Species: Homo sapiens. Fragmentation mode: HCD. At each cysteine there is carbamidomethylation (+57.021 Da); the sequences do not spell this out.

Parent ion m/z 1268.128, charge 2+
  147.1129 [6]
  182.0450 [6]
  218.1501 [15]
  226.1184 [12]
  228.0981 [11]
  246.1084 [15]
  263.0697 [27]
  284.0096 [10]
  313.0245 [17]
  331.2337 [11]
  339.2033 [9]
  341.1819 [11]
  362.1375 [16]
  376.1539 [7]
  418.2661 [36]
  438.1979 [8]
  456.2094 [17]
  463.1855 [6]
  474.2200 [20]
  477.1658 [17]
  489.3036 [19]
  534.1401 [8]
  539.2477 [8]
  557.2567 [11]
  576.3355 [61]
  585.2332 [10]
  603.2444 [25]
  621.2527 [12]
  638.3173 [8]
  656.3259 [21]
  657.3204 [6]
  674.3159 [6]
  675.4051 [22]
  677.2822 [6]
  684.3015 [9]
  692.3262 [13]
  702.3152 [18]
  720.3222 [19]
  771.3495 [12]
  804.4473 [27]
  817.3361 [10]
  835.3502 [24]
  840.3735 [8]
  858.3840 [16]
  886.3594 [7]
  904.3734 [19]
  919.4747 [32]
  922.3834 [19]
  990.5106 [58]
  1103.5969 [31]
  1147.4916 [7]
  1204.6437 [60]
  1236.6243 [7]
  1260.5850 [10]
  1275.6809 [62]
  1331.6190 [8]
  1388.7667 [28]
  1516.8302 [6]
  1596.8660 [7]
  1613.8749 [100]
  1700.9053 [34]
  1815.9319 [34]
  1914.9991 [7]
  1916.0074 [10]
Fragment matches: 147.1129 is y1, 218.1501 is y2, 226.1184 is internal-PQ, 228.0981 is b3-H2O, 246.1084 is b3, 263.0697 is internal-DM[Oxidation], 331.2337 is y3, 339.2033 is internal-PQL, 341.1819 is b4-H2O, 362.1375 is internal-DM[Oxidation]V, 376.1539 is internal-IDM[Oxidation], 418.2661 is y4, 456.2094 is b5-H2O, 463.1855 is internal-SIDM[Oxidation], 474.2200 is b5, 477.1658 is internal-DM[Oxidation]VD, 489.3036 is y5, 557.2567 is b6-CH4SO, 576.3355 is y6, 603.2444 is b6-H2O, 621.2527 is b6, 656.3259 is b7-CH4SO, 675.4051 is y7, 692.3262 is a7, 702.3152 is b7-H2O, 720.3222 is b7, 771.3495 is b8-CH4SO, 804.4473 is y8, 817.3361 is b8-H2O, 835.3502 is b8, 858.3840 is b9-CH4SO, 904.3734 is b9-H2O, 919.4747 is y9, 922.3834 is b9, 990.5106 is y10, 1103.5969 is y11, 1147.4916 is b11, 1204.6437 is y12, 1260.5850 is b12, 1275.6809 is y13, 1331.6190 is b13, 1388.7667 is y14, 1516.8302 is y15, 1613.8749 is y16, 1700.9053 is y17, 1815.9319 is y18, 1914.9991 is y19, 1916.0074 is y19 isotope
Best match: TGSIDM[Oxidation]VDSPQLATLADEVSASLAK
Certainty: 99%
Lower-ranked matches: nothing close
Molecular formula: C106H179N27O42S
Matched intensity: 89%
Backbone bonds with an ion: 21 of 24
Source protein: Microtubule-associated protein tau (MAPT, P10636)
Position in protein: 731-755
Order not fixed by the main ion series: T1-S3, I4-D5